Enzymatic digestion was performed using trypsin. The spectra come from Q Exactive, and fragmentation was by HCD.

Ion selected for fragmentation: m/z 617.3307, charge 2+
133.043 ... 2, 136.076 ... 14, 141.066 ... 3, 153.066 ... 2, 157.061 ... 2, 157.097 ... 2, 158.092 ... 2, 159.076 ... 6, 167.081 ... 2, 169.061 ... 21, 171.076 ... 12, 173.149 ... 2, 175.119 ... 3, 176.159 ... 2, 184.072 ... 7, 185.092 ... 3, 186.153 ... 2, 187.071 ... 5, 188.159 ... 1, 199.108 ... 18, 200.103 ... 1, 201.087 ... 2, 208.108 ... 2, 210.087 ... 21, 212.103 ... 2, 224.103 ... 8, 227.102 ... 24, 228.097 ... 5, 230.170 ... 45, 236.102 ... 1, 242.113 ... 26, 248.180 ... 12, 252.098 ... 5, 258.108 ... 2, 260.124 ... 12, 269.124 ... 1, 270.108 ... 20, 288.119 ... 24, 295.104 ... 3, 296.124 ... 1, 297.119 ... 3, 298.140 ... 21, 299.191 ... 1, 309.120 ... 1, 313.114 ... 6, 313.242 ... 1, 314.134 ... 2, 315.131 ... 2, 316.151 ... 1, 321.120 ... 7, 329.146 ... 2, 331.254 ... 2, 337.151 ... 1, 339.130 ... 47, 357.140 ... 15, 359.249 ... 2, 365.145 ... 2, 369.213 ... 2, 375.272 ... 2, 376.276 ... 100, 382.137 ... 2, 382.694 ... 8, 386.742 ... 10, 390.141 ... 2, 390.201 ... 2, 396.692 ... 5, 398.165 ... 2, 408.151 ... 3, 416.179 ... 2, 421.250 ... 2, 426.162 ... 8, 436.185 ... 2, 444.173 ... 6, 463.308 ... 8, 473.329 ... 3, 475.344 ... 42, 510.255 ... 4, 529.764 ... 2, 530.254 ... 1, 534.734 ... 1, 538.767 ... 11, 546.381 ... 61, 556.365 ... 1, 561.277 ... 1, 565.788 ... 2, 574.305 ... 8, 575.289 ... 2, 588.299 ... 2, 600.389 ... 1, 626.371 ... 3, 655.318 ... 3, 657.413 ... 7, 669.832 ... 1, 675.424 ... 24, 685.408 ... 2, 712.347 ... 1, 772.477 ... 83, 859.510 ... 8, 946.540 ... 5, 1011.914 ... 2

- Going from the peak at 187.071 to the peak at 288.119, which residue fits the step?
  The separation is 101.048, consistent with threonine (T) at residue mass 101.048.

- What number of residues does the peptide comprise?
  It contains 10 residues.

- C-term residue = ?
  Lysine, i.e. K.

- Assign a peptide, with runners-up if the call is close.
  (ac)-SGTSSPEAVK(tmt)
ID confidence: 99%
Other contenders: -

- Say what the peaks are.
  * 157.097 = int. SP-28
* 159.076 = a2
* 167.081 = int. SP-18
* 169.061 = b2-18
* 185.092 = int. SP
* 187.071 = b2
* 199.108 = int. PE-28
* 201.087 = int. EA
* 227.102 = int. PE
* 230.170 = whole tag
* 260.124 = a3
* 270.108 = b3-18
* 288.119 = b3
* 296.124 = int. SPE-18
* 298.140 = int. PEA
* 314.134 = int. SPE
* 357.140 = b4-18
* 359.249 = y1-17
* 376.276 = y1
* 386.742 = y5^2
* 421.250 = y6-18^2
* 444.173 = b5-18
* 475.344 = y2
* 546.381 = y3
* 657.413 = y4-18
* 675.424 = y4
* 772.477 = y5
* 859.510 = y6
* 946.540 = y7

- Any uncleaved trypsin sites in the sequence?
  No site was missed.